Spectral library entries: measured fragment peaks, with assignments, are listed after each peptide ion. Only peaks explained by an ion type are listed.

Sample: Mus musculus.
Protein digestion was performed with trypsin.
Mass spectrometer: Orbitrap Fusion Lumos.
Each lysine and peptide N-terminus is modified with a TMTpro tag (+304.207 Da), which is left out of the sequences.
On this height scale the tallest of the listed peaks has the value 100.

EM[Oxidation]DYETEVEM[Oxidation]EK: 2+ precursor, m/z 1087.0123
peak 305.214 / 62 [whole tag]
peak 406.261 / 32 [a1]
peak 434.257 / 75 [b1]
peak 451.320 / 100 [y1]
peak 580.364 / 50 [y2]
peak 632.320 / 80 [b3-CH4SO]
peak 663.398 / 68 [y3-CH4SO]
peak 696.319 / 40 [b3]
peak 792.442 / 66 [y4-CH4SO]
peak 795.386 / 28 [b4-CH4SO]
peak 891.514 / 34 [y5-CH4SO]
peak 924.424 / 63 [b5-CH4SO]
peak 988.423 / 24 [b5]
peak 1020.558 / 22 [y6-CH4SO]
peak 1025.475 / 28 [b6-CH4SO]
peak 1121.600 / 41 [y7-CH4SO]
peak 1154.519 / 42 [b7-CH4SO]
peak 1218.510 / 36 [b7]
peak 1253.581 / 42 [b8-CH4SO]
peak 1317.582 / 30 [b8]
peak 1382.629 / 56 [b9-CH4SO]
peak 1413.711 / 31 [y9-CH4SO]
Estimated confidence: 99%

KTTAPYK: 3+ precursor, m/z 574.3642
peak 305.214 / 69 [whole tag]
peak 451.319 / 100 [y1]
peak 614.383 / 14 [y2]
peak 711.436 / 100 [y3]
peak 939.612 / 25 [b3]
peak 984.570 / 16 [y6]
peak 1010.649 / 36 [b4]
Estimated confidence: 99%